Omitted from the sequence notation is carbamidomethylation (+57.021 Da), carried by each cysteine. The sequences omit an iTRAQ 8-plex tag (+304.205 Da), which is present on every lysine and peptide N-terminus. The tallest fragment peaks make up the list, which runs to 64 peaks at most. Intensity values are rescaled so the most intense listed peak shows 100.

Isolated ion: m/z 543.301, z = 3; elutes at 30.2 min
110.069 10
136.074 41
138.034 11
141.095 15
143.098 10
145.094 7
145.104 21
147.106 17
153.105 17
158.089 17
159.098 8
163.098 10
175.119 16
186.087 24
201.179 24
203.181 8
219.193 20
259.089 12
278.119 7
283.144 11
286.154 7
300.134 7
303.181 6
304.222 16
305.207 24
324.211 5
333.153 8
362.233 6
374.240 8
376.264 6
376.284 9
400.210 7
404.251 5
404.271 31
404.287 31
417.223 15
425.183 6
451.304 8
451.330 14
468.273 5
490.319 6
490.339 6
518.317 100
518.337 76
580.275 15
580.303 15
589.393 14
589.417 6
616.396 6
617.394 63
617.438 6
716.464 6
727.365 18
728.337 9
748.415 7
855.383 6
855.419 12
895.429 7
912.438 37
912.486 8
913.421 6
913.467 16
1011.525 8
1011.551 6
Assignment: VNVVGQFYNAGR
Est. probability: 99%
PTMs: only the fixed ones
Matched intensity: 41%
Backbone bonds with an ion: 10 of 11
Order not fixed by the main ion series: A10-G11
Interpreted peaks:
- 175.119: y1
- 303.181: y3
- 417.223: y4
- 580.275: y5
- 727.365: y6
- 855.419: y7
- 912.438: y8
- 1011.525: y9
- 404.287: b1
- 518.317: b2
- 617.394: b3
- 716.464: b4
- 286.154: y3-17
- 376.284: a1
- 490.339: a2
- 589.393: a3
- 425.183: internal FYN
- 136.074: imm(Y)

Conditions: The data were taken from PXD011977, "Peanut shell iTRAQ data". The material is from Arachis hypogaea. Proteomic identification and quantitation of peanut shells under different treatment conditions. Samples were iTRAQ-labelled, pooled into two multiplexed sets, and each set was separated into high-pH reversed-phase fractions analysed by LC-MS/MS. Recorded for this sample: run type: fraction series; material: shell; extract: high-pH reversed-phase peptide fraction; itraq channels: mixed treatment conditions. The peptides result from digestion with trypsin. These spectra were measured on TripleTOF 5600.